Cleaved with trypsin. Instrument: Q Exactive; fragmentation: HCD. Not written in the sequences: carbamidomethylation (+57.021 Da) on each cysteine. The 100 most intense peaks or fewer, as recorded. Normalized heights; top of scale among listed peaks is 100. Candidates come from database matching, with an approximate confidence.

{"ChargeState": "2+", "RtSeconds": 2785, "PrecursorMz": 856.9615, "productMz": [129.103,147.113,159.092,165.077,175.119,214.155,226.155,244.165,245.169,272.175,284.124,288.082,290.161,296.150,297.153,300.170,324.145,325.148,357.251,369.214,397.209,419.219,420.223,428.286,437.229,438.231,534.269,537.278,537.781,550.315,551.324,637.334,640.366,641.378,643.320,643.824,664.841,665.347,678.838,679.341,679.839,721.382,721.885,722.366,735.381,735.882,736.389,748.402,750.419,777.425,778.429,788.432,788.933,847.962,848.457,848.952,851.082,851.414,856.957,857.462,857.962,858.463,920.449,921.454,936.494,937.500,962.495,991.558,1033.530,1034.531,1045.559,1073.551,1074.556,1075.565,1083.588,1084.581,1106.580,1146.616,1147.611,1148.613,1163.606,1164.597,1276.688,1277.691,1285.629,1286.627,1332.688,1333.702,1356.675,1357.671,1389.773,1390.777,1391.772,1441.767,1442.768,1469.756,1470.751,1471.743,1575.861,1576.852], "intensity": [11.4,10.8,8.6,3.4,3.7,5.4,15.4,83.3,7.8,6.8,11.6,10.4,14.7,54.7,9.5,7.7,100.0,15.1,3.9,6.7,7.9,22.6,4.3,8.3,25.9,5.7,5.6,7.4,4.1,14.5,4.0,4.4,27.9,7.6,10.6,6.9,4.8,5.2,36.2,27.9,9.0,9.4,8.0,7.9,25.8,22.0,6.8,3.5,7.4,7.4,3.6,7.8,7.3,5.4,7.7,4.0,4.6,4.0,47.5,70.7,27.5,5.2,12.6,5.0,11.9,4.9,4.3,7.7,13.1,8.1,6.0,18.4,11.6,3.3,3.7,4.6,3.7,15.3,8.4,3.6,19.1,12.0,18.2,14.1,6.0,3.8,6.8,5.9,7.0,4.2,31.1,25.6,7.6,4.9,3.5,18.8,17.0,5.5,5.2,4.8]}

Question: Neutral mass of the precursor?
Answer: With 1.00728 as the proton mass, (m/z − 1.00728) × 2 = 1711.908 Da.

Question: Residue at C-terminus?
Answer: Lysine, written K.

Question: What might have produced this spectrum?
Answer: HWLLGDTLHPDAIPK (99%)

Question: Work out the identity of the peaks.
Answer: 129.103 [y1-18], 147.113 [y1], 159.092 [imm W], 226.155 [y2-18], 244.165 [y2], 245.169 [y2 iso1], 272.175 [internal WL-28], 284.124 [internal PDA], 296.150 [a2], 297.153 [a2 iso1], 300.170 [internal WL], 324.145 [b2], 325.148 [b2 iso1], 357.251 [y3], 397.209 [internal PDAI], 419.219 [b3-18], 420.223 [b3-18 iso1], 428.286 [y4], 437.229 [b3], 438.231 [b3 iso1], 537.278 [b9^2], 537.781 [b9^2 iso1], 550.315 [b4], 640.366 [y6], 643.320 [b11^2], 643.824 [b11^2 iso1], 678.838 [b12^2], 679.341 [b12^2 iso1], 679.839 [b12^2 iso2], 722.366 [b6], 735.381 [b13^2], 735.882 [b13^2 iso1], 736.389 [b13^2 iso2], 777.425 [y7], 778.429 [y7 iso1], 788.432 [y14^2], 788.933 [y14^2 iso1], 856.957 [precursor^2], 857.462 [precursor^2 iso1], 857.962 [precursor^2 iso2], 858.463 [precursor^2 iso3], 936.494 [b8], 937.500 [b8 iso1], 991.558 [y9], 1045.559 [a9], 1073.551 [b9], 1074.556 [b9 iso1], 1075.565 [b9 iso2], 1106.580 [y10], 1163.606 [y11], 1276.688 [y12], 1277.691 [y12 iso1], 1285.629 [b11], 1286.627 [b11 iso1], 1356.675 [b12], 1357.671 [b12 iso1], 1389.773 [y13], 1390.777 [y13 iso1], 1391.772 [y13 iso2], 1441.767 [a13], 1442.768 [a13 iso1], 1469.756 [b13], 1470.751 [b13 iso1], 1471.743 [b13 iso2], 1575.861 [y14], 1576.852 [y14 iso1]

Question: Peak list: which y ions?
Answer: y1, y2, y3, y4, y6, y7, y9, y10, y11, y12, y13 and y14.

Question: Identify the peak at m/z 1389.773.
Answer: It is y13 at m/z 1389.773: the last 13 residues (LLGDTLHPDAIPK), charge 1+.

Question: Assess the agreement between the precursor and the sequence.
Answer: The computed m/z is 856.9596; the error is therefore +2.3 ppm.

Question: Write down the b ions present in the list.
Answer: b2, b3, b4, b6, b8, b9, b11, b12 and b13.